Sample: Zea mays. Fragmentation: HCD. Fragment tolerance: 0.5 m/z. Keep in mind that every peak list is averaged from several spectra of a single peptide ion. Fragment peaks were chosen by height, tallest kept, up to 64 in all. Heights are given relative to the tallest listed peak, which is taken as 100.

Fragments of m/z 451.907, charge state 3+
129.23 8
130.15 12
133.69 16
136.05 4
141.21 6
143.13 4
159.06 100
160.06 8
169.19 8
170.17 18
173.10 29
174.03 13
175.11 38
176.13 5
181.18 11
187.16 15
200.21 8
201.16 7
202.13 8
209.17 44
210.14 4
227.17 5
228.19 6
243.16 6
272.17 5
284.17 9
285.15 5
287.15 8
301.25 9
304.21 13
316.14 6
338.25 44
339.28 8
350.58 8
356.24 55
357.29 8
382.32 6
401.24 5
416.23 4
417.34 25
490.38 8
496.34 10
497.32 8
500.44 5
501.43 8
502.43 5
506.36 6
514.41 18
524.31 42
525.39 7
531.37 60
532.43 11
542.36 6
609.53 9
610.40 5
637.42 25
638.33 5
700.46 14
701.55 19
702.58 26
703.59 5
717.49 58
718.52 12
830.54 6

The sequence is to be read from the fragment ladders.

Precursor m/z 451.907, charge 3+, neutral mass 1352.699 Da.

Beginning at water plus a proton (19.018), read the y ions from the C-terminus:
y1 175.11: +156.09 = R
y2 304.21: +129.10 = E
y3 417.34: +113.13 = L/I
y4 531.37: +114.03 = N
y5 717.49: +186.12 = W
y6 830.54: +113.05 = L/I
The whole peptide (MH+) lies 523.17 above the last y ion, matching an unassigned stretch

b ladder from the N-terminus, baseline proton = 1.007:
b2 209.17: +208.16 = tentatively A + H, order unknown
b3 356.24: +147.07 = F
b5 524.31: +168.07 = tentatively A + P, order unknown
b6 637.42: +113.11 = L/I

Together the steps give [gap 208.16]F[gap 168.07]LWNLER, with each open stretch written as its mass. Leu and Ile weigh the same, so both are written L.

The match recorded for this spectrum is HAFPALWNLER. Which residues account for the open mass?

Gap 208.16 -> HA (208.096)
Gap 168.07 -> PA (168.090)
Total: 1352.699 Da calculated, 1352.699 Da from the precursor.

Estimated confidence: 0.99
Fragment matches: y1 = 175.11 | y2 = 304.21 | y3 = 417.34 | y4 = 531.37 | y5 = 717.49 | y6 = 830.54 | b2 = 209.17 | b3 = 356.24 | b4²⁺ = 227.17 | b5 = 524.31 | b6 = 637.42 | y2-NH3 = 287.15 | y4-NH3 = 514.41 | b3-H2O = 338.25 | b5-H2O = 506.36 | a2 = 181.18 | immonium W = 159.06 | b3+i = 357.29 | b5+i = 525.39 | y4+i = 532.43 | b6+i = 638.33 | y5+i = 718.52